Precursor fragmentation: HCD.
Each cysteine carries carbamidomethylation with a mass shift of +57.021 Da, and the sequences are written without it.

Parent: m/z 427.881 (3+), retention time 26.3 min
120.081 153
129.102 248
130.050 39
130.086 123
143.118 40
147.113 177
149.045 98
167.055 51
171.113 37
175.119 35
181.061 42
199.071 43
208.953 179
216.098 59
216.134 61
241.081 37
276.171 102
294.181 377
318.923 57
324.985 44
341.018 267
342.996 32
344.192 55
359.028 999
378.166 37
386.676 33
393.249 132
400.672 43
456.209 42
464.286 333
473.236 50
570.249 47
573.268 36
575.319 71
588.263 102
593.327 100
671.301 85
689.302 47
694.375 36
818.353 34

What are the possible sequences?
KSQEDTEAVFK, probability 99%

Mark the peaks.
120.081: imm. F | 129.102: y1-H2O+ | 130.086: y1-NH3+ | 143.118: int. AV-CO | 147.113: y1+ | 171.113: int. AV | 216.098: int. SQ | 216.134: b2+ | 276.171: y2-H2O+ | 294.181: y2+ | 344.192: b3+ | 393.249: y3+ | 400.672: b7-H2O++ | 456.209: b4-NH3+ | 464.286: y4+ | 473.236: b4+ | 570.249: b5-H2O+ | 575.319: y5-H2O+ | 588.263: b5+ | 593.327: y5+ | 671.301: b6-H2O+ | 689.302: b6+ | 694.375: y6+ | 818.353: b7+

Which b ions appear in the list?
b2, b3, b4, b5, b6 and b7.

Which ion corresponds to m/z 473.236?
You are looking at b4+ at m/z 473.236, which corresponds to the first 4 residues (KSQE), charge 1+.

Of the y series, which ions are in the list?
y1, y2, y3, y4, y5 and y6.

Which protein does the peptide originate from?
U3 small nucleolar RNA-associated protein 6 homolog (UTP6, Q9NYH9), residues 452 to 462.